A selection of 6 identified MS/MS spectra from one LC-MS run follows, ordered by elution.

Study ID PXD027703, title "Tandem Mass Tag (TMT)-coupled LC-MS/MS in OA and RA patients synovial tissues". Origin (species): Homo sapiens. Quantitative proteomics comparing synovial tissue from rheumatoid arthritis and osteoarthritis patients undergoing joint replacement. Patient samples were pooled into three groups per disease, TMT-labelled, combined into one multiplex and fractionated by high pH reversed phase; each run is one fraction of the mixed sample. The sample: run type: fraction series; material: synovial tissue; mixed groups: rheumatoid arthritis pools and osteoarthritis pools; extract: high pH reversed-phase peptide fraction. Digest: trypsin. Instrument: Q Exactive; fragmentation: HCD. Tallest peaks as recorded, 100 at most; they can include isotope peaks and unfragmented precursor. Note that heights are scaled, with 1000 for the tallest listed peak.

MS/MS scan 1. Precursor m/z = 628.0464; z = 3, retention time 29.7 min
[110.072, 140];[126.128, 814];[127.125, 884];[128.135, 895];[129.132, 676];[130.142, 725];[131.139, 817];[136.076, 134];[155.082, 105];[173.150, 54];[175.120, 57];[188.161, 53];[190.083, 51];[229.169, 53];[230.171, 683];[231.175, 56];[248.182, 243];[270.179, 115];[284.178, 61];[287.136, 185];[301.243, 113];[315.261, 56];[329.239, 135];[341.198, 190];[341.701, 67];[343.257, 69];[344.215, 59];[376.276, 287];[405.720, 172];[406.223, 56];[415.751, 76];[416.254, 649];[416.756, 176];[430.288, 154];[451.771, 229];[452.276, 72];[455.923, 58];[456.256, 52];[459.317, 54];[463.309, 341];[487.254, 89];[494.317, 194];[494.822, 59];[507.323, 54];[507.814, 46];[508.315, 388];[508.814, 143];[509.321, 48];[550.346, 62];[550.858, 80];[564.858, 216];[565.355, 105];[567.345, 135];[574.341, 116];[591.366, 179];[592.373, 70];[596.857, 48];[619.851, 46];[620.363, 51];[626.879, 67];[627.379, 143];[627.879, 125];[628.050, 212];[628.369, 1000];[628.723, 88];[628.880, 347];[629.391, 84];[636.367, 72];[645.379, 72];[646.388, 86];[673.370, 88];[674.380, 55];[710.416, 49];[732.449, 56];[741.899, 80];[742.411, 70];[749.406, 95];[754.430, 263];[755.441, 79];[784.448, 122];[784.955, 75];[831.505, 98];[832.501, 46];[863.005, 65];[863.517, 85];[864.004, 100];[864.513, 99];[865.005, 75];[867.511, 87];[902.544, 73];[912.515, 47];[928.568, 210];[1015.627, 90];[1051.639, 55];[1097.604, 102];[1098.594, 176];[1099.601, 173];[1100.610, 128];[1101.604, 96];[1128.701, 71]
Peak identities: [(376.28, "y1 +K[+229.1629]"), (463.31, "y2 +S"), (591.37, "y3 +Q"), (754.43, "y4 +Y"), (867.51, "y5 +L"), (1051.64, "y7 +AL"), (831.51, "b3 +[+229.1629]-K[+229.1629]ED"), (416.25, "b3^2"), (902.54, "b4 +A"), (451.77, "b4^2"), (1015.63, "b5 +L"), (508.32, "b5^2"), (1128.70, "b6 +L"), (564.86, "b6^2"), (646.39, "b7^2 +Y"), (710.42, "b8^2 +Q"), (574.34, "y3-NH3"), (628.05, "p^3"), (136.08, "imm(Y)"), (230.17, "whole tag"), (126.13, "tag reporter"), (127.13, "tag reporter"), (128.14, "tag reporter"), (129.13, "tag reporter"), (130.14, "tag reporter"), (131.14, "tag reporter"), (231.18, "whole tag isotope"), (416.76, "b3^2 isotope"), (452.28, "b4^2 isotope"), (508.81, "b5^2 isotope"), (565.36, "b6^2 isotope"), (592.37, "y3 isotope"), (832.50, "b3 isotope")]
Interpretation: [+229.1629]-K[+229.1629]EDALLYQSK[+229.1629] (prob. 99%)
Mods: a TMT 6/10/11-plex tag on the N-terminus, a TMT 6/10/11-plex tag on K1 and a TMT 6/10/11-plex tag on K10
Calculated monoisotopic mass: 1881.1180 Da
Matched intensity: 57%
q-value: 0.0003
From protein: Emerin (EMD, P50402)
Species: Homo sapiens

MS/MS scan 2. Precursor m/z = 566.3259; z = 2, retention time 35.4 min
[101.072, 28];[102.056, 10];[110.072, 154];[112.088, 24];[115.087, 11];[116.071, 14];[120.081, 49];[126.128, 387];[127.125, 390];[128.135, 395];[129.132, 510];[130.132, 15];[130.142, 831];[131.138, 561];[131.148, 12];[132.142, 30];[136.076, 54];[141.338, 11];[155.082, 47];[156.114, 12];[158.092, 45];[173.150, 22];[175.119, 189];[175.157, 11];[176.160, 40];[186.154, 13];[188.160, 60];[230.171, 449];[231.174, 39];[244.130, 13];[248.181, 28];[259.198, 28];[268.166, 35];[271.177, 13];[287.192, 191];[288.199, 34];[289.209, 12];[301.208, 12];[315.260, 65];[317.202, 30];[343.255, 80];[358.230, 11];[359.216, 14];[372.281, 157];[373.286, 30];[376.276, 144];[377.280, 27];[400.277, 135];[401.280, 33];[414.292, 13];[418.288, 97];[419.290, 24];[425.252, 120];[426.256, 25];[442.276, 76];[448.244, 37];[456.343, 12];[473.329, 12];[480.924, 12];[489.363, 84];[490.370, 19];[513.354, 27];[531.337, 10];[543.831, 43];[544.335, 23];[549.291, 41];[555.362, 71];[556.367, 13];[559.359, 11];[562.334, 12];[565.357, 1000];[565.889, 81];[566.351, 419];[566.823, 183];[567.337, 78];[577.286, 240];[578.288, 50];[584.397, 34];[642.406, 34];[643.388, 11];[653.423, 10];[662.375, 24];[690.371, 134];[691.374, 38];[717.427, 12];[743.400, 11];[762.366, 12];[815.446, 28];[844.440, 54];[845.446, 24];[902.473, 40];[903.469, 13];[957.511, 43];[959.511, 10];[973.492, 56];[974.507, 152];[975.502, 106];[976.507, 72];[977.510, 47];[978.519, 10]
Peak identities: [(175.12, "y1 +R"), (442.28, "y4 +PGL"), (555.36, "y5 +I"), (815.45, "y7 +ME"), (317.20, "b1 +[+229.1629]-S"), (448.24, "b2 +M"), (577.29, "b3 +E"), (690.37, "b4 +I"), (844.44, "b6 +PG"), (158.09, "y1-NH3"), (271.18, "y2-NH3"), (425.25, "y4-NH3"), (289.21, "a1"), (549.29, "a3"), (662.38, "a4"), (268.17, "internal-IPG"), (102.06, "imm(E)"), (112.09, "imm(R-NH3)"), (230.17, "whole tag"), (126.13, "tag reporter"), (127.13, "tag reporter"), (128.14, "tag reporter"), (129.13, "tag reporter"), (130.13, "tag reporter"), (130.14, "tag reporter"), (131.14, "tag reporter"), (131.15, "tag reporter"), (132.14, "tag reporter isotope"), (231.17, "whole tag isotope"), (426.26, "y4-NH3 isotope"), (556.37, "y5 isotope"), (578.29, "b3 isotope"), (691.37, "b4 isotope"), (845.45, "b6 isotope")]
Interpretation: [+229.1629]-SMEIPGLR (prob. 99%)
Mods: a TMT 6/10/11-plex tag on the N-terminus
Calculated monoisotopic mass: 1130.6321 Da
Matched intensity: 53%
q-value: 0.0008
From protein: Tenascin (TNC, P24821)
Species: Homo sapiens

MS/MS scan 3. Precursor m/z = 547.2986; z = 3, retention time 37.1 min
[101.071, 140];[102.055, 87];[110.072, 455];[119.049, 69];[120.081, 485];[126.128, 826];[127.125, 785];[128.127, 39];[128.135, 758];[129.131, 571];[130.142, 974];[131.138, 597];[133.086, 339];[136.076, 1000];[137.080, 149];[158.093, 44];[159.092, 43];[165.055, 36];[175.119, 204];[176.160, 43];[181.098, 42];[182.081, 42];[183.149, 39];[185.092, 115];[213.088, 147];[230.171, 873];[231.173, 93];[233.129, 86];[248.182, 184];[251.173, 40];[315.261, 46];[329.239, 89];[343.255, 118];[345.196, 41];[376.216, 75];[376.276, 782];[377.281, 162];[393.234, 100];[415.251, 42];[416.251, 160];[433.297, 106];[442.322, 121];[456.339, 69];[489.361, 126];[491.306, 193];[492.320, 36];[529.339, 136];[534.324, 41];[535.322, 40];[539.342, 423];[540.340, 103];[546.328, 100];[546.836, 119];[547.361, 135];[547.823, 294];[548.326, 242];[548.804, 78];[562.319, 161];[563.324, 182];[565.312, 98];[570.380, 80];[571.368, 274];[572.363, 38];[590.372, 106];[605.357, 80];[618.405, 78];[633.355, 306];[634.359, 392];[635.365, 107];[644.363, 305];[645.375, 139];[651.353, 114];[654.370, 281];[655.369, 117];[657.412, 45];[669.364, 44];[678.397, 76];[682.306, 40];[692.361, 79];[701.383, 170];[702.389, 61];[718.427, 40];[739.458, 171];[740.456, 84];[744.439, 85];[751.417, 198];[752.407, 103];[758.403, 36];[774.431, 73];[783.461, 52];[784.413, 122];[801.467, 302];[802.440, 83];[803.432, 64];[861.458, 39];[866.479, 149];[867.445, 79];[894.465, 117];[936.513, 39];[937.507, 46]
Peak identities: [(376.28, "y1 +K[+229.1629]"), (539.34, "y2 +Y"), (654.37, "y3 +D"), (751.42, "y4 +P"), (376.22, "y4^2"), (416.25, "b1 +[+229.1629]-W"), (529.34, "b2 +L"), (644.36, "b3 +D"), (701.38, "b4 +G"), (802.44, "b5 +T"), (784.41, "b5-H2O"), (136.08, "imm(Y)"), (159.09, "imm(W)"), (230.17, "whole tag"), (126.13, "tag reporter"), (127.13, "tag reporter"), (128.13, "tag reporter"), (128.14, "tag reporter"), (129.13, "tag reporter"), (130.14, "tag reporter"), (131.14, "tag reporter"), (137.08, "imm(Y) isotope"), (231.17, "whole tag isotope"), (377.28, "y1 isotope"), (655.37, "y3 isotope"), (702.39, "b4 isotope")]
Interpretation: [+229.1629]-WLDGTSPDYK[+229.1629] (prob. 99%)
Mods: a TMT 6/10/11-plex tag on the N-terminus and a TMT 6/10/11-plex tag on K10
Calculated monoisotopic mass: 1638.8659 Da
Matched intensity: 53%
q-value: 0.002
From protein: Collectin-12 (COLEC12, Q5KU26)
Species: Homo sapiens

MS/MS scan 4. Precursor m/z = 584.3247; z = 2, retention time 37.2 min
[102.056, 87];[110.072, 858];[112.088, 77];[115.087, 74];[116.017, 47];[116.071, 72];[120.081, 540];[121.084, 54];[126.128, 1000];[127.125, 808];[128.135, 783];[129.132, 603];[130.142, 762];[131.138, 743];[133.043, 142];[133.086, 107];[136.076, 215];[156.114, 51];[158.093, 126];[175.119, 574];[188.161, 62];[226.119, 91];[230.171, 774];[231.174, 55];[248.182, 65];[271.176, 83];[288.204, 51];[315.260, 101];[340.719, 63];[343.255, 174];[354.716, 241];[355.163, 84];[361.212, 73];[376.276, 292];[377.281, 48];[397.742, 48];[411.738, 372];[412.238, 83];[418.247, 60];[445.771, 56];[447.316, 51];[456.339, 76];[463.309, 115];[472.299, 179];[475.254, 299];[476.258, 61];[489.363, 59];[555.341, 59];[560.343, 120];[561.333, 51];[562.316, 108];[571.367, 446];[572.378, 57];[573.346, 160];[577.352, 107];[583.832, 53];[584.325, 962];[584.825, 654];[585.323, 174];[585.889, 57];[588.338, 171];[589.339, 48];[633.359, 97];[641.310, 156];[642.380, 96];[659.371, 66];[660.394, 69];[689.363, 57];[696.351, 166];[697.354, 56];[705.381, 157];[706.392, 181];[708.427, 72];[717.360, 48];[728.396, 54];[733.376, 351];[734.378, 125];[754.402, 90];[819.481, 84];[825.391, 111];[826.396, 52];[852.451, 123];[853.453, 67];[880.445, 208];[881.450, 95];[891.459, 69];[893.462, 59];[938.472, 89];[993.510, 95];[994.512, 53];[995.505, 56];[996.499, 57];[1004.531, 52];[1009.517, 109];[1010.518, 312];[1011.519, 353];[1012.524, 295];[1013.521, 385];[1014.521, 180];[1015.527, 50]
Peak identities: [(175.12, "y1 +R"), (288.20, "y2 +L"), (696.35, "y5 +TC[+57.0215]F"), (825.39, "y6 +E"), (343.26, "b1 +[+229.1629]-L"), (472.30, "b2 +E"), (573.35, "b3 +T"), (733.38, "b4 +C[+57.0215]"), (880.45, "b5 +F"), (158.09, "y1-NH3"), (271.18, "y2-NH3"), (418.25, "y3-NH3"), (555.34, "b3-H2O"), (315.26, "a1"), (705.38, "a4"), (852.45, "a5"), (584.33, "p^2"), (102.06, "imm(E)"), (112.09, "imm(R-NH3)"), (120.08, "imm(F)"), (133.04, "imm(C(cam))"), (230.17, "whole tag"), (126.13, "tag reporter"), (127.13, "tag reporter"), (128.14, "tag reporter"), (129.13, "tag reporter"), (130.14, "tag reporter"), (131.14, "tag reporter"), (121.08, "imm(F) isotope"), (231.17, "whole tag isotope"), (584.83, "p^2 isotope"), (585.32, "p^2 2nd isotope"), (697.35, "y5 isotope"), (734.38, "b4 isotope"), (826.40, "y6 isotope"), (853.45, "a5 isotope"), (881.45, "b5 isotope")]
Interpretation: [+229.1629]-LETC[+57.0215]FLR (prob. 99%)
Mods: a TMT 6/10/11-plex tag on the N-terminus and carbamidomethylation on C4
Calculated monoisotopic mass: 1166.6321 Da
Matched intensity: 58%
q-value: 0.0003
From protein: Fibrillin-1 (FBN1, P35555)
Species: Homo sapiens

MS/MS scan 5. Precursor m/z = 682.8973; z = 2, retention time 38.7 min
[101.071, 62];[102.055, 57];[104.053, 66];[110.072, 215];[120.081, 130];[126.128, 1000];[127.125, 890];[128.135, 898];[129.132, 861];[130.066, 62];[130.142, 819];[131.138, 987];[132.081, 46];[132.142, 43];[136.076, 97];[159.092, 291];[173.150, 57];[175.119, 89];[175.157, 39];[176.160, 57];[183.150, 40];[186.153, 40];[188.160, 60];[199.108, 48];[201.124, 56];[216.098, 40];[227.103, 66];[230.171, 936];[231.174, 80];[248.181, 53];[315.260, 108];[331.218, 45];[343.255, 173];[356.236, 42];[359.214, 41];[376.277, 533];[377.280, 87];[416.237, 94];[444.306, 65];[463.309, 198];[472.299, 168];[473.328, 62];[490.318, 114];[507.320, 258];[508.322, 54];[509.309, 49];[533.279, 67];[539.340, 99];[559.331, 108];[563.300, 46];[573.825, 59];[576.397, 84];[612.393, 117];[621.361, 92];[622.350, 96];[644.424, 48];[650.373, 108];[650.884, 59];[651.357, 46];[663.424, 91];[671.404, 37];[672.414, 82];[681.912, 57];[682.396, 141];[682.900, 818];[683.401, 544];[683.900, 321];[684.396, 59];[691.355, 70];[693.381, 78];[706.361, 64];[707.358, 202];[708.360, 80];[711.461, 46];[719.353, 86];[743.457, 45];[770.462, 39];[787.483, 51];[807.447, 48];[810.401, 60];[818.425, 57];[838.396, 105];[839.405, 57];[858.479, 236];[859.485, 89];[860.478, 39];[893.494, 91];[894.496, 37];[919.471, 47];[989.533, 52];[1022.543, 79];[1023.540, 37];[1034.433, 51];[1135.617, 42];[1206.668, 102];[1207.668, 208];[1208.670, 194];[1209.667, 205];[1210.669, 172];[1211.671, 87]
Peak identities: [(376.28, "y1 +K[+229.1629]"), (507.32, "y2 +M"), (622.35, "y3 +D"), (693.38, "y4 +A"), (893.49, "y6 +SI"), (1022.54, "y7 +E"), (343.26, "b1 +[+229.1629]-L"), (472.30, "b2 +E"), (559.33, "b3 +S"), (672.41, "b4 +I"), (743.46, "b5 +A"), (858.48, "b6 +D"), (989.53, "b7 +M"), (315.26, "a1"), (444.31, "a2"), (644.42, "a4"), (682.90, "p^2"), (102.06, "imm(E)"), (104.05, "imm(M)"), (230.17, "whole tag"), (126.13, "tag reporter"), (127.13, "tag reporter"), (128.14, "tag reporter"), (129.13, "tag reporter"), (130.14, "tag reporter"), (131.14, "tag reporter"), (132.14, "tag reporter isotope"), (231.17, "whole tag isotope"), (377.28, "y1 isotope"), (508.32, "y2 isotope"), (683.40, "p^2 isotope"), (683.90, "p^2 2nd isotope"), (684.40, "p^2 3rd isotope"), (859.49, "b6 isotope"), (894.50, "y6 isotope"), (1023.54, "y7 isotope")]
Interpretation: [+229.1629]-LESIADMK[+229.1629] (prob. 99%)
Mods: a TMT 6/10/11-plex tag on the N-terminus and a TMT 6/10/11-plex tag on K8
Calculated monoisotopic mass: 1363.7787 Da
Matched intensity: 67%
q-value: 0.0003
From protein: Vacuolar protein sorting-associated protein 45 (VPS45, Q9NRW7)
Species: Homo sapiens

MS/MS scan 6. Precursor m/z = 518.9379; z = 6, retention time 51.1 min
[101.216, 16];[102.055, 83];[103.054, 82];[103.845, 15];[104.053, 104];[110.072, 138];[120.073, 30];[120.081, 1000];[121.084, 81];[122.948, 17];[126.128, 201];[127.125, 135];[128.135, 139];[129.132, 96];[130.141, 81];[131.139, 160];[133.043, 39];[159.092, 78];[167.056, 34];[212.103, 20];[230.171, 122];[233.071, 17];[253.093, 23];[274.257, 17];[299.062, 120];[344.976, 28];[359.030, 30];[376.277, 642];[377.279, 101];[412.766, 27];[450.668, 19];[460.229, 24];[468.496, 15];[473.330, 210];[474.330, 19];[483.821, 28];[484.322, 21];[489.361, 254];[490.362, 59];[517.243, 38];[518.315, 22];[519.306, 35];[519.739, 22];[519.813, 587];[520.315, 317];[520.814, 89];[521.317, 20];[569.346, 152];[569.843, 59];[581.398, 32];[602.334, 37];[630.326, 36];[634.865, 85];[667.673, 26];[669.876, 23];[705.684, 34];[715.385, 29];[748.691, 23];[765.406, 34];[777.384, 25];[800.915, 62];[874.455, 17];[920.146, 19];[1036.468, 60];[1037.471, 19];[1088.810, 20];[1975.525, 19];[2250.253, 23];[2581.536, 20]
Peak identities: [(376.28, "y1 +K[+229.1629]"), (489.36, "y2 +L"), (412.77, "b5^2"), (569.35, "b8^2 +VDV"), (634.87, "b9^2 +M"), (765.41, "b11^2 +C[+57.0215]T"), (800.92, "b12^2 +A"), (874.46, "b13^2 +F"), (581.40, "b3-NH3"), (253.09, "internal-HD"), (102.06, "imm(E)"), (104.05, "imm(M)"), (110.07, "imm(H)"), (120.08, "imm(F)"), (133.04, "imm(C(cam))"), (230.17, "whole tag"), (126.13, "tag reporter"), (127.13, "tag reporter"), (128.14, "tag reporter"), (129.13, "tag reporter"), (130.14, "tag reporter"), (131.14, "tag reporter"), (121.08, "imm(F) isotope"), (377.28, "y1 isotope"), (490.36, "y2 isotope"), (569.84, "b8^2 isotope")]
Interpretation: [+229.1629]-LVRPEVDVMC[+57.0215]TAFHDNEETFLK[+229.1629] (prob. 90%)
Mods: a TMT 6/10/11-plex tag on the N-terminus, carbamidomethylation on C10 and a TMT 6/10/11-plex tag on K22
Calculated monoisotopic mass: 3107.5826 Da
Matched intensity: 62%
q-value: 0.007
From protein: Albumin (ALB, P02768)
Species: Homo sapiens